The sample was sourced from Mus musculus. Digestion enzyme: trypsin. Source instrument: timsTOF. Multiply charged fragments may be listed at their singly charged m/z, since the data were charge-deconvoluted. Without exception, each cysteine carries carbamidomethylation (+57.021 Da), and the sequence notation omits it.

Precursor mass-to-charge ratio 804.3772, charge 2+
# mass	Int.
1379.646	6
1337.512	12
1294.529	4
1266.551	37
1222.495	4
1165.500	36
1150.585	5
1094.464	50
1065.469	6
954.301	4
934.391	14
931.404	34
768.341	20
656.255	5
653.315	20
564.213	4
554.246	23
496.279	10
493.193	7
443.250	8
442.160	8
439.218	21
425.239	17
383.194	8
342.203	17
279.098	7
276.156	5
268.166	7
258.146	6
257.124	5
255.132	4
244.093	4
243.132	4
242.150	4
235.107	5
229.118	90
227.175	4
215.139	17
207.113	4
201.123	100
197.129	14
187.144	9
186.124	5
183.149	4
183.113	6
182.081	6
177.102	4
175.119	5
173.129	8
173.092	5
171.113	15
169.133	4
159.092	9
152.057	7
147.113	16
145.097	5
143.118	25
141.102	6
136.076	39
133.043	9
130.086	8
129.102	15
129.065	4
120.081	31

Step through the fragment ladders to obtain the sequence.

Given a precursor m/z of 804.3772 and a charge of 2+, the neutral mass equals 1606.740 Da.

y ladder, starting at 19.018 for water plus a proton, read from the C-terminus:
y1 147.113: +128.095 = K
y2 276.156: +129.043 = E
y3 439.218: +163.062 = Y
y4 554.246: +115.028 = D
y5 653.315: +99.069 = V
y6 768.341: +115.026 = D
y7 931.404: +163.063 = Y
y8 1094.464: +163.060 = Y
y9 1165.500: +71.036 = A
y10 1266.551: +101.051 = T
y11 1379.646: +113.095 = L/I
Delta (MH+ - last y): 228.10 = possibly D + L/I, or E + V, or M + P, or N + N (order not shown)

With a proton (1.007) as the starting point, the b ladder from the N-terminus reads:
b2 229.118: +228.111 = possibly D + L/I, or E + V, or M + P (order not shown)
b3 342.203: +113.085 = L/I
b4 443.250: +101.047 = T

Putting the steps together: {228.111}LTAYYDVDYEK. This is not a full sequence. Each L may be isoleucine.

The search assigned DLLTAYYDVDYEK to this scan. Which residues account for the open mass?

- DL: calculated 228.111, observed 228.111
Its calculated mass is 1606.740 Da, and the precursor gives 1606.740.

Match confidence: 0.99
Peak labels:
y1-H2O	129.102
y1-NH3	130.086
imm(Y)	136.076
int. TA-CO	145.097
y1	147.113
int. TA	173.092
int. LT-CO	187.144
int. LT-H2O	197.129
a2	201.123
int. AY-CO	207.113
int. LT	215.139
int. LL	227.175
b2	229.118
int. AY	235.107
y2-H2O	258.146
y2	276.156
int. YD	279.098
b3	342.203
b4-H2O	425.239
y3	439.218
int. YYD	442.160
b4	443.250
int. YDVD	493.193
b5-H2O	496.279
y4	554.246
y5	653.315
y6	768.341
y7	931.404
y8	1094.464
y9	1165.500
y10	1266.551
y11	1379.646